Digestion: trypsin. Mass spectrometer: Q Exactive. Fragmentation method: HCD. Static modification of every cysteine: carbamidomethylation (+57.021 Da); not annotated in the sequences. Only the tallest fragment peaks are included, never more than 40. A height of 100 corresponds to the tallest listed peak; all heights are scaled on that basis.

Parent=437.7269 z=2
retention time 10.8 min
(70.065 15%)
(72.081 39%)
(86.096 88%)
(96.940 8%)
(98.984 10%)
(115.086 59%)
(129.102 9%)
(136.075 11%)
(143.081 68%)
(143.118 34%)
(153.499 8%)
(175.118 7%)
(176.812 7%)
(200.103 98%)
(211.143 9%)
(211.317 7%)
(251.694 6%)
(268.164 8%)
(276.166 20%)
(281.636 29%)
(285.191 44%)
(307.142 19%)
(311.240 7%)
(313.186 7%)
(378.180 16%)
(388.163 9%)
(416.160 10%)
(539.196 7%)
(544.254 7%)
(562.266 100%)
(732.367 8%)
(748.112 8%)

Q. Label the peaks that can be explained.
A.
| m/z | ion |
|---|---|
| 307.142 | y2 |
| 378.180 | y3 |
| 562.266 | y5 |
| 281.636 | y5++ |
| 732.367 | y7 |
| 143.081 | b2 |
| 200.103 | b3 |
| 313.186 | b4 |
| 129.102 | y1-H2O |
| 544.254 | y5-H2O |
| 115.086 | a2 |
| 285.191 | a4 |
| 211.143 | int(LP) |
| 268.164 | int(GLP) |
| 416.160 | int(PSAC) |
| 70.065 | imm. P |
| 86.096 | imm. L/I |

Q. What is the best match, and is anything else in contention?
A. AAGLPSACK
Match probability: 0.99

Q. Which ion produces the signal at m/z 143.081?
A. At m/z 143.081: b2, corresponding to the first 2 residues (AA), charge 1+.

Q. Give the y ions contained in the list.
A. y2, y3, y5 and y7.

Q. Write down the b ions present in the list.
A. b2, b3 and b4.